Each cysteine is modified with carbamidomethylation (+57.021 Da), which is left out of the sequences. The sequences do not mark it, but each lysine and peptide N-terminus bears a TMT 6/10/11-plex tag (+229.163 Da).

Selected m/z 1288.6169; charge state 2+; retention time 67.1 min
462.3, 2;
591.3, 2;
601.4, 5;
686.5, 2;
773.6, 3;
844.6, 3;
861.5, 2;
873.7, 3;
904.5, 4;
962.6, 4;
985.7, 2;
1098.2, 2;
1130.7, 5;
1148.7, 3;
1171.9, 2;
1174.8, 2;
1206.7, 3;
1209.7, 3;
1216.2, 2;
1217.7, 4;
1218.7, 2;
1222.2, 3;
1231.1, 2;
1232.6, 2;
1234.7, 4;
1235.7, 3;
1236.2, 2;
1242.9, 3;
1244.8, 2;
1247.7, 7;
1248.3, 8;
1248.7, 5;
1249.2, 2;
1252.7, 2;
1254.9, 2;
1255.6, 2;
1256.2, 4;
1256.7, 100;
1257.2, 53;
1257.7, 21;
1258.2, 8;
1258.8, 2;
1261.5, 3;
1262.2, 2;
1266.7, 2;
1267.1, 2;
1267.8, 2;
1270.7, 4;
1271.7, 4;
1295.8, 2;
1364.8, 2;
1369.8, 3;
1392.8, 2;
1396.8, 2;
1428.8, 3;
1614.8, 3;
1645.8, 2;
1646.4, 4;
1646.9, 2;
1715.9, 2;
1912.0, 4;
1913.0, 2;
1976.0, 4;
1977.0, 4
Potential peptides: {"VASNPYTWFTM(+15.99)EALEETWR": "90%"}
Formula: C115[13C]4H171N26[15N]O35S | Calculated mass: 2575.2256 Da | Bond coverage: 8 of 18
Assignments:
m/z 462.3: y3
m/z 591.3: y4
m/z 601.4: b4
m/z 844.6: b6-17
m/z 861.5: b6
m/z 904.5: y7
m/z 962.6: b7
m/z 1130.7: b8-18
m/z 1148.7: b8
m/z 1396.8: b10
m/z 1428.8: y11
m/z 1614.8: y12
m/z 1976.0: y15
m/z 1977.0: y15 M+1

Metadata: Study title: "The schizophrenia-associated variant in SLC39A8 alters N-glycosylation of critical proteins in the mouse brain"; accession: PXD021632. Experimental condition: organism: Mus musculus; material: cerebral cortex; time: adult; extract: N-glycopeptides (HILIC and multi-lectin enrichment, PNGase F deglycosylated); fraction: 12. Proteolysis: trypsin. Measured on Orbitrap Fusion Lumos (CID). Expect fragment mass errors of up to 0.5 m/z.